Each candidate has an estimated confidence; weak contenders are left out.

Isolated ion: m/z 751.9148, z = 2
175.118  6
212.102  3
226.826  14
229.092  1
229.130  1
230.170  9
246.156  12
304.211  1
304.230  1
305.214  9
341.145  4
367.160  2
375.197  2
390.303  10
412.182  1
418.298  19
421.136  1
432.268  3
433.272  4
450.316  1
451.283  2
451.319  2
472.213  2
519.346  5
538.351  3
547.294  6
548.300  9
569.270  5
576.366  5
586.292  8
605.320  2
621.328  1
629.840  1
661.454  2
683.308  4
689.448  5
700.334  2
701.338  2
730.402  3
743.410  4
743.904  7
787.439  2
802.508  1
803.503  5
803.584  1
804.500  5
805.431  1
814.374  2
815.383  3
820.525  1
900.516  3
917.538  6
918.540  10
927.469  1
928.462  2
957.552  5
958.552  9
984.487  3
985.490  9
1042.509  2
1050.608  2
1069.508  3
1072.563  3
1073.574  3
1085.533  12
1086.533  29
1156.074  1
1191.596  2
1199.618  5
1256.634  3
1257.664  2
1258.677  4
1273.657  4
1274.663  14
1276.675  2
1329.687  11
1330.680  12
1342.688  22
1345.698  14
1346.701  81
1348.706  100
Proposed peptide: (+304.21)-ITGINNPNEAR (almost certain, 99%)
Modified residues: a TMTpro tag on the N-terminus; Elemental formula: C57[13C]7H108N18[15N]2O21; Monoisotopic mass: 1501.8173 Da; Explained intensity: 24%; Backbone bonds with an ion: 9 of 10; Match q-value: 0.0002; Neutral mass: 1501.815 Da
Peaks accounted for: y1 (175.12); y2-NH3 (229.13); y2 (246.16); tag ion (305.21); internal PNE (341.15); y3 (375.20); a1 (390.30); internal PNEA (412.18); b1 (418.30); y4-NH3 (472.21); b2 (519.35); y5-NH3 (569.27); b3 (576.37); y5 (586.29); a4 (661.45); y6-NH3 (683.31); b4 (689.45); y6 (700.33); precursor-NH3 2+ (743.41); b5 (803.50); y7 (814.37); b6-NH3 (900.52); b6 (917.54); y8 (927.47); y9 (984.49); y10 (1085.53); b9 (1257.66)

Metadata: Enzyme used for proteolysis: trypsin. The experiment used Orbitrap Fusion Lumos as its mass spectrometer.